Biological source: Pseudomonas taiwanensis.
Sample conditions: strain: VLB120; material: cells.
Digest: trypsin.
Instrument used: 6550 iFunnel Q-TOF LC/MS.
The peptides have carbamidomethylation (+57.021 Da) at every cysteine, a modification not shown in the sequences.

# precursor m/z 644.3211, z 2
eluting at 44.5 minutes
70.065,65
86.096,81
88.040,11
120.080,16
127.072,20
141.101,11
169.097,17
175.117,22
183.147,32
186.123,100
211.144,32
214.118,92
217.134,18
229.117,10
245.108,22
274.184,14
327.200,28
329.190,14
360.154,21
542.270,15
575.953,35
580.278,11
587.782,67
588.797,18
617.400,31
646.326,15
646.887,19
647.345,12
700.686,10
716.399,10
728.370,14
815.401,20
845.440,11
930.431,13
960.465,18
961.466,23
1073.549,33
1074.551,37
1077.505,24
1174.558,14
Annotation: y1 175.117, y4 542.270, y6 728.370, y7 815.401, y8 930.431, y9 1077.505, y10 1174.558, y10++ 587.782, b2 211.144, a2 183.147, int PFD 360.154, P immonium 70.065, L/I immonium 86.096, D immonium 88.040, F immonium 120.080
First choice: LPFDSSVGYFR (very high)
Modified residues: none
Monoisotopic mass: 1286.6295 Da
Matched intensity: 42%
Backbone bonds with an ion: 7 of 10
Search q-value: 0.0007
Protein match: Class I SAM-dependent methyltransferase (HU747_17670, A0ABR6VAK0)
Position in protein: 229-239
Organism: Pseudomonas taiwanensis
Precursor neutral mass: 1286.628 Da
Residues whose order the peaks leave open: S6-V7, G8-F10